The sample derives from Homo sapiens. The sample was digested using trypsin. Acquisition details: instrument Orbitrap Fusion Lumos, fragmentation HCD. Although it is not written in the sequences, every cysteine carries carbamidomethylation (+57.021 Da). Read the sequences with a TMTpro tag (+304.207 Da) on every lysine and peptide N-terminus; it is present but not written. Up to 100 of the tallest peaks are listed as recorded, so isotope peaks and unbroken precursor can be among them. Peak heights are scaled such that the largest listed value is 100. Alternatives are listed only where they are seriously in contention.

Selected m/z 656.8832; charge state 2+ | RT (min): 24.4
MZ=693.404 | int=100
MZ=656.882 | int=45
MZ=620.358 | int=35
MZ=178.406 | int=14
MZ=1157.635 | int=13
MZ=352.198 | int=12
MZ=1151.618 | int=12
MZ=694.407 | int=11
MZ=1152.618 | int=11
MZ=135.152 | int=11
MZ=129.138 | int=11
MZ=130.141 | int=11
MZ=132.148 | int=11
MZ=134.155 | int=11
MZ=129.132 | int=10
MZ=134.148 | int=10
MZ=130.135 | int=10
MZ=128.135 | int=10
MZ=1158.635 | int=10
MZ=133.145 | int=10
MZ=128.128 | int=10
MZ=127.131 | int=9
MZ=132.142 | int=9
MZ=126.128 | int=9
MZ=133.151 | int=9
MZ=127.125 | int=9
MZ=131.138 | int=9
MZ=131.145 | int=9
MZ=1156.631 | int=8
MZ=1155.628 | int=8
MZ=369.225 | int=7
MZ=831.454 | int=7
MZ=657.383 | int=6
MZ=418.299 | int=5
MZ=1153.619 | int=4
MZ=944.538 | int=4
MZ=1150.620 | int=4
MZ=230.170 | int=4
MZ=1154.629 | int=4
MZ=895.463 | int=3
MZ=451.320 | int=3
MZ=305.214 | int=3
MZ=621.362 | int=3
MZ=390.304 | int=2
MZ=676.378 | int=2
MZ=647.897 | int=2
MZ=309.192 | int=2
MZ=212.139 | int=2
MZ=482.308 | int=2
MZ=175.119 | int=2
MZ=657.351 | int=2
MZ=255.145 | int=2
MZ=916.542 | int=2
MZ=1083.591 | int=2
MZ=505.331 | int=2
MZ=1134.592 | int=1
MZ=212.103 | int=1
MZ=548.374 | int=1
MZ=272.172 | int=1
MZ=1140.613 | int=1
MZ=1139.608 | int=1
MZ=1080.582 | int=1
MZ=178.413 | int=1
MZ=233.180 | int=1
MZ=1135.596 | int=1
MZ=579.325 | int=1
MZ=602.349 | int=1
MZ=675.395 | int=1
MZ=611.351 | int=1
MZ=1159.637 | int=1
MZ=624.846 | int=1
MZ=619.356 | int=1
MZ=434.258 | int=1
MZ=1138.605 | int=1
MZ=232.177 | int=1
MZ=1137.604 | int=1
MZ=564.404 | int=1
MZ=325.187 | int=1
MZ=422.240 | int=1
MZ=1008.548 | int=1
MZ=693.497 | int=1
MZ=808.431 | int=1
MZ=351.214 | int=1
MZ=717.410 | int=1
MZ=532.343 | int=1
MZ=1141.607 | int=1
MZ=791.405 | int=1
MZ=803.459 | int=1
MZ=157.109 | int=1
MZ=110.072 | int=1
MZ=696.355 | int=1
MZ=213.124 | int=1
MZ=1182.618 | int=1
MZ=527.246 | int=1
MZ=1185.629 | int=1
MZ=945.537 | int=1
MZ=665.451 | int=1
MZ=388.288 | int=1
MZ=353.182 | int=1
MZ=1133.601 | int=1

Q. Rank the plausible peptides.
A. ISDPNLPPR [99%]

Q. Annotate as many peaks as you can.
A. reporter ion at 126.128; reporter ion at 127.125; reporter ion at 127.131; reporter ion at 128.128; reporter ion at 128.135; reporter ion at 129.132; reporter ion at 129.138; reporter ion at 130.135; reporter ion at 130.141; reporter ion at 131.138; reporter ion at 131.145; reporter ion at 132.142; reporter ion at 132.148; reporter ion at 133.145; reporter ion at 133.151; reporter ion at 134.148; reporter ion at 134.155; reporter ion at 135.152; y(1)-H2O at 157.109; y(1) at 175.119; int(PN) at 212.103; y(2)-NH3 at 255.145; y(2) at 272.172; cleaved tag at 305.214; int(PNL) at 325.187; y(3)-H2O at 351.214; y(3)-NH3 at 352.198; y(3) at 369.225; a(1) at 390.304; b(1) at 418.299; int(PNLP) at 422.240; y(4) at 482.308; b(2) at 505.331; y(5)-NH3 at 579.325; b(3)-H2O at 602.349; b(3) at 620.358; b(3) isotope at 621.362; precursor++ at 656.882; precursor++ isotope at 657.383; y(6)-NH3 at 676.378; y(6) at 693.404; y(6) isotope at 694.407; b(4) at 717.410; y(7)-NH3 at 791.405; a(5) at 803.459; y(7) at 808.431; b(5) at 831.454; y(8) at 895.463; a(6) at 916.542; b(6) at 944.538; b(6) isotope at 945.537